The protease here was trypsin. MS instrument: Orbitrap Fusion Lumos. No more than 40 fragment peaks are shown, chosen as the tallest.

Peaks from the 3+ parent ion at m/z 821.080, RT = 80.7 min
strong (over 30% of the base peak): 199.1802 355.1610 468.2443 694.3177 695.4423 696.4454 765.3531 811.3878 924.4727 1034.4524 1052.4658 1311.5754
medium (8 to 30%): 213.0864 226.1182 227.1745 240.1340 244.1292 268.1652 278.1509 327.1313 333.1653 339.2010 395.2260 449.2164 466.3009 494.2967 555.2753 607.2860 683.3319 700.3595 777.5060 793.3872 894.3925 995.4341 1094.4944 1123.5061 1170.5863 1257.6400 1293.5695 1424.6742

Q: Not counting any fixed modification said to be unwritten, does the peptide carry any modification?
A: No, none.

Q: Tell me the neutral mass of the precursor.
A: Applying (m/z − 1.00728) × 3 yields 2460.218 Da.

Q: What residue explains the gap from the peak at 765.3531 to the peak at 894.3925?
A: gap=129.0394; residue=glutamate (E); residue mass=129.0426

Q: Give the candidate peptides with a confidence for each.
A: IIPAADLSQQISTAGTEASGTGNMK
Posterior probability: 99%

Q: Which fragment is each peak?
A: 199.1802 [a2]; 227.1745 [b2]; 240.1340 [int PAA]; 278.1509 [y2]; 355.1610 [int PAAD]; 449.2164 [y4]; 466.3009 [b5]; 468.2443 [int PAADL]; 555.2753 [int PAADLS]; 607.2860 [y6]; 694.3177 [y7]; 765.3531 [y8]; 894.3925 [y9]; 995.4341 [y10]; 1034.4524 [y11-H2O]; 1052.4658 [y11]; 1123.5061 [y12]; 1293.5695 [y14-H2O]; 1311.5754 [y14]; 1424.6742 [y15]